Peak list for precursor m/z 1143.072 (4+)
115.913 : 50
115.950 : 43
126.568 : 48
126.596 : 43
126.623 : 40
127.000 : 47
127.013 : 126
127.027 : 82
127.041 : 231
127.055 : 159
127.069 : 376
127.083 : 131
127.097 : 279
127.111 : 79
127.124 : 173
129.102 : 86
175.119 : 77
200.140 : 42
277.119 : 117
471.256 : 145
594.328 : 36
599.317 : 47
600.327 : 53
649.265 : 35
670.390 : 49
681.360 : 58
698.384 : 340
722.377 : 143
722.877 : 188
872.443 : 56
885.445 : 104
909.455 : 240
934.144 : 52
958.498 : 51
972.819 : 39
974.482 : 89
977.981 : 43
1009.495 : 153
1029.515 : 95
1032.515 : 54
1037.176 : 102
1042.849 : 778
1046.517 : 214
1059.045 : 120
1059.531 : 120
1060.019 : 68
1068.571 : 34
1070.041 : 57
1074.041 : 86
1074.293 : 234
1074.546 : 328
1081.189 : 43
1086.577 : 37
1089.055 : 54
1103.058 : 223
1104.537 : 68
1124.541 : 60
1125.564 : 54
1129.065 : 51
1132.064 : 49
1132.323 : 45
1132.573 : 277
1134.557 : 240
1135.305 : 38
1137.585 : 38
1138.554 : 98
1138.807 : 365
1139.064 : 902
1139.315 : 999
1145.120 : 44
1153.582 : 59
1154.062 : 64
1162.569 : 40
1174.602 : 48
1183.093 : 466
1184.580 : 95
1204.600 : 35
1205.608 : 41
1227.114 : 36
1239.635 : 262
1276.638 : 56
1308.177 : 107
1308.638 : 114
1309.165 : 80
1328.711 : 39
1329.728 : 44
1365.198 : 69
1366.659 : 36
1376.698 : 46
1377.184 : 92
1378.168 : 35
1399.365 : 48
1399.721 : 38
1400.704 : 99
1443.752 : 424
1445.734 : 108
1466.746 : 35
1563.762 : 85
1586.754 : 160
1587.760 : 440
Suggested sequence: FEVPSRLEKIEDPNDANHLTFVAEPFENGYGHTLGNSLRR
Reliability: 90%
PTMs: none | Calculated mass: 4568.2473 Da | Bonds covered: 16 of 39 | Protein match: DNA-directed RNA polymerase subunit alpha (rpoA, B2UL53) | Organism: Akkermansia muciniphila | Measured neutral mass: 4568.259 Da | Residues whose order the peaks leave open: F1-E2, V3-E8, I10-E11, P13-D15, A23-E24, P25-E27, N28-R39
Labelled peaks: y1 at 175.12 | b2 at 277.12 | b12++ at 722.38 | y13++ at 722.88 | y23+++ at 872.44 | b15++ at 885.45 | y16++ at 909.46 | y25+++ at 934.14 | b8 at 958.50 | b17++ at 977.98 | y18++ at 1009.50 | y28+++ at 1042.85 | b18++ at 1046.52 | y19++ at 1059.05 | b9-H2O at 1068.57 | y38++++ at 1074.04 | y38++++ iso1 at 1074.29 | y38++++ iso2 at 1074.55 | y29+++ at 1081.19 | b9 at 1086.58 | b19++ at 1103.06 | y20++ at 1132.57 | prec-H2O++++ at 1138.55 | prec-NH3++++ at 1138.81 | prec-NH3++++ iso1 at 1139.06 | prec-NH3++++ iso2 at 1139.32 | b20++ at 1153.58 | y21++ at 1183.09 | y32+++ at 1204.60 | b21++ at 1227.11 | y22++ at 1239.64 | b22++ at 1276.64 | y23++ at 1308.18 | b11 at 1328.71 | y24++ at 1365.20 | b24++ at 1376.70 | y25++ at 1400.70 | b12 at 1443.75 | y28++ at 1563.76

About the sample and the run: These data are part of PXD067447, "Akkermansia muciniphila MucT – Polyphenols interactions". Organism(s): Akkermansia muciniphila ATCC BAA-835. Conditions of this sample: strain: MucT (ATCC BAA-835); material: cells; medium: basal medium; treatment: vehicle control; time: 21 h. Protein cleavage by trypsin. The instrument in this experiment was Orbitrap Exploris 480; ions were fragmented by HCD.